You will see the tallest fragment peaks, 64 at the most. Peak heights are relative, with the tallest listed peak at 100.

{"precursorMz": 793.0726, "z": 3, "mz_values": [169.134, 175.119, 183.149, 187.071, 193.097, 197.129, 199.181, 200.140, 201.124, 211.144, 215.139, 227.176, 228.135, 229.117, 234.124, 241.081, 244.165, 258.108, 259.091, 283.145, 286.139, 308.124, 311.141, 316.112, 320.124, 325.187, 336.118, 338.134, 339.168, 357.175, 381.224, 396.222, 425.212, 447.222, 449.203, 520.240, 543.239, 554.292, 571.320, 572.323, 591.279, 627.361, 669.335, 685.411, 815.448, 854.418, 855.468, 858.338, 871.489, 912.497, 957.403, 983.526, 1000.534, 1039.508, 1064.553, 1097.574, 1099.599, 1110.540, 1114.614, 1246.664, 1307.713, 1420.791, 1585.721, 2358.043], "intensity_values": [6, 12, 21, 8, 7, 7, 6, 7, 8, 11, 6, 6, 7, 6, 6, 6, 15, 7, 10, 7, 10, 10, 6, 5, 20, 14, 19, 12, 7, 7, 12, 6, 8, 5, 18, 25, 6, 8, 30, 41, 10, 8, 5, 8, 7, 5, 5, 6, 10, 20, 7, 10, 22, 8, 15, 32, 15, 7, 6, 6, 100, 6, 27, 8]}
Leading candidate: GVEEGQ[+0.9840]EQVIPINAGDLFVHPK
Conf.: possible
Other possibilities: GVEEGQEQ[+0.9840]VIPINAGDLFVHPK [possible]
Protein match: Chymotrypsin-like elastase family member 3B (Cela3b, Q9CQ52)
Residues: 90-111
Neutral mass: 2376.196 Da
Peak identities for the first candidate: y2+ at 244.165, y3+ at 381.224, y5+ at 627.361, y7+ at 855.468, y8+ at 912.497, y9+ at 983.526, y10+ at 1097.574, y12+ at 1307.713, y13+ at 1420.791, b3+ at 286.139, b8+ at 858.338, b9+ at 957.403, y15-H2O++ at 815.448, int. EEG at 316.112, int. PIN at 325.187, int. EQV-H2O at 339.168, int. EQV at 357.175, int. PINA at 396.222

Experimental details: The sample was obtained from Mus musculus. Experimental condition: strain: NOD; material: pancreatic islets. The protease used was trypsin. These spectra were measured on timsTOF. Note that fragments of known charge are reported as if singly charged.